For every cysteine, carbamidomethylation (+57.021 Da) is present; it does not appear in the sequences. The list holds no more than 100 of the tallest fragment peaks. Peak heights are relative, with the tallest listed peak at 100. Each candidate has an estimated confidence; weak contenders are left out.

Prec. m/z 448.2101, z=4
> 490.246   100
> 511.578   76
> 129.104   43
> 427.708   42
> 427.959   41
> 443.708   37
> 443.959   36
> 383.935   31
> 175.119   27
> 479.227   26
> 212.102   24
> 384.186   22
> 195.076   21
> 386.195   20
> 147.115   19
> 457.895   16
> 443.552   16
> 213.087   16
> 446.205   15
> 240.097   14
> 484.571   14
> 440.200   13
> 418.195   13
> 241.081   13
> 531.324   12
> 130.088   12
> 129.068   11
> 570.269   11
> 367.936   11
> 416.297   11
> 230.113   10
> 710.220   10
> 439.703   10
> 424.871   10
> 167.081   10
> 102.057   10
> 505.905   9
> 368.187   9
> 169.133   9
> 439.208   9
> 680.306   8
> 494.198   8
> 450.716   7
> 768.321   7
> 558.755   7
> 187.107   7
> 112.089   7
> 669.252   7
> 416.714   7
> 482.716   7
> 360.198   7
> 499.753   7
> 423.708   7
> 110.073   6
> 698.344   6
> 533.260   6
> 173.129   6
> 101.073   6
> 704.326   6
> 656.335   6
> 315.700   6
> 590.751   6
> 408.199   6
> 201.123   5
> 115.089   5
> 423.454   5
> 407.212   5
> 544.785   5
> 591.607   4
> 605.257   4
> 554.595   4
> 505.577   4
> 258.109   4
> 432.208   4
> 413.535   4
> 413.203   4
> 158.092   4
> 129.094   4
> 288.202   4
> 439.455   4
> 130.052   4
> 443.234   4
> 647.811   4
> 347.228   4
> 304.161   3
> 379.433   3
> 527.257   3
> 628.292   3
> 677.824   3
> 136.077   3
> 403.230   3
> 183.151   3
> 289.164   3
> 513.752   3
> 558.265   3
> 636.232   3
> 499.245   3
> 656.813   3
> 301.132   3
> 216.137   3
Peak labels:
101.073 → a1
158.092 → y1-NH3
175.119 → y1
230.113 → a2
240.097 → b2-H2O
241.081 → b2-NH3
258.109 → b2
289.164 → y2
360.198 → y3
383.935 → y13++++
384.186 → y13++++ 13C
386.195 → y7-CH4SO++
418.195 → y7++
432.208 → parent-CH4SO++++
443.234 → y4-CH4SO
443.708 → parent-H2O++++
443.959 → parent-NH3++++
446.205 → y11+++
450.716 → y8-CH4SO++
479.227 → y12+++
482.716 → y8++
511.578 → y13+++
554.595 → y14+++
558.265 → y5-CH4SO
558.755 → y10-CH4SO++
590.751 → y10++
698.344 → int PVRSEE
Best match: QEPVRSEEGRDM(+15.99)ANR
Posterior probability: 99%
Other possibilities: -
Mods: oxidation on M12; Chemical formula: C69H116N26O28S; Error: -3.4 ppm; From protein: Rho-related GTP-binding protein RhoC (RHOC, P08134); Taxon: Homo sapiens

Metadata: The sample originates from Homo sapiens. Sample conditions: material: cell line; strain: TYKNUCP. Enzymatic digestion was performed using trypsin. Note that fragmentation was by HCD.